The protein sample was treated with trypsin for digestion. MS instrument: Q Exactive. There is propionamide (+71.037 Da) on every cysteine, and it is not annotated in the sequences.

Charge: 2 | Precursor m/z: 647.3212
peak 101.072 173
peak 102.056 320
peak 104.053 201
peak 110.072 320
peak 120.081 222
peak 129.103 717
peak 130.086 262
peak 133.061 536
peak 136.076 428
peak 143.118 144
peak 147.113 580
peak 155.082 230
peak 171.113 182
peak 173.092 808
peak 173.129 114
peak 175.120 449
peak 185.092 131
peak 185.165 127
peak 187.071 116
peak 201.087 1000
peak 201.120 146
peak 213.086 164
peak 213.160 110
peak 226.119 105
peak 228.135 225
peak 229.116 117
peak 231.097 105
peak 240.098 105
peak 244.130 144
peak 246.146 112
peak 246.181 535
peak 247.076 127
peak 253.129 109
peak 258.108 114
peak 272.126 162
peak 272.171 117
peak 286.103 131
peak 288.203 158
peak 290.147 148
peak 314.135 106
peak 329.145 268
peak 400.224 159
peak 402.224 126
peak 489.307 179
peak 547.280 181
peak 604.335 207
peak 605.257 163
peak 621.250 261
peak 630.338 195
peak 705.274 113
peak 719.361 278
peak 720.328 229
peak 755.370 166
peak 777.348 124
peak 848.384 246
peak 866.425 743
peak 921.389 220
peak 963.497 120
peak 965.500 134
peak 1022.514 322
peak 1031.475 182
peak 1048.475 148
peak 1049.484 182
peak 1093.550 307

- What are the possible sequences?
    AEAGVFDDKDVK - 99%

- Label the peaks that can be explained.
  immonium E 102.056, immonium F 120.081, y1-H2O 129.103, y1-NH3 130.086, y1 147.113, a2 173.092, b2 201.087, internal-AGV 228.135, internal-EAG-H2O 240.098, a3 244.130, y2 246.181, internal-EAG 258.108, b3 272.126, b4 329.145, y4 489.307, y10++ 547.280, y5 604.335, y6 719.361, y7 866.425, y8 965.500, y9 1022.514, b10 1048.475, b10 13C 1049.484, y10 1093.550

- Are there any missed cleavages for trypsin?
  Missed cleavages: 1; C-terminal to K9.

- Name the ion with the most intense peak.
  m/z 201.087 = b2; the first 2 residues (AE), charge 1+.